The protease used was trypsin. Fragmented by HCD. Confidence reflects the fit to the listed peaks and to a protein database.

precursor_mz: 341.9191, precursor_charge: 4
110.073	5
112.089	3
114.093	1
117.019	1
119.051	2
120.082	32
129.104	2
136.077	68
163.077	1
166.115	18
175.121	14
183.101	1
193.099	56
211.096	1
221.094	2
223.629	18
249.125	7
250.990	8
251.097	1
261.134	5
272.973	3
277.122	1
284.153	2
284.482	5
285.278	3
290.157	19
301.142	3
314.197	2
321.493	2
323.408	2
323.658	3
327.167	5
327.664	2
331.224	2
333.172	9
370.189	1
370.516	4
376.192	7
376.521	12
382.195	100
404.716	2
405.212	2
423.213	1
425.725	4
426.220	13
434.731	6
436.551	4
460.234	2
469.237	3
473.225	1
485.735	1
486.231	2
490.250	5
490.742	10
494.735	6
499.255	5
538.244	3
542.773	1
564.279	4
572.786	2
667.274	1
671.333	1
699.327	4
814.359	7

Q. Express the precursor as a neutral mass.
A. 1363.647 Da [(m/z − 1.00728) × 4].

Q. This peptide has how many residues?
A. Its length is 10 residues.

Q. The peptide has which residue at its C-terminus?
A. Arginine, symbol R.

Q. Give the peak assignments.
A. y8+++ 382.195; Imm-Y 136.077; a2+ 193.099; Imm-F 120.082; y6+++ 290.157; y2++ 166.115; y3++ 223.629; y1+ 175.121; y6-NH3++ 426.220; y7-NH3++ 490.742; y7+++ 333.172; internal FE-CO 249.125; y6++ 434.731; Imm-H 110.073; y7-H2O++ 490.250; y7++ 499.255; y9+++ 436.551; y6-H2O++ 425.725; y8-NH3++ 564.279; internal HRED 538.244; Imm-R-NH3 112.089; y9++++ 327.664; b2+ 221.094; y2+ 331.224; y2-NH3+ 314.197; y8++ 572.786; internal FE 277.122; internal EHR 423.213

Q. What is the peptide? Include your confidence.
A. {"GYFEHREDRR": "99%"}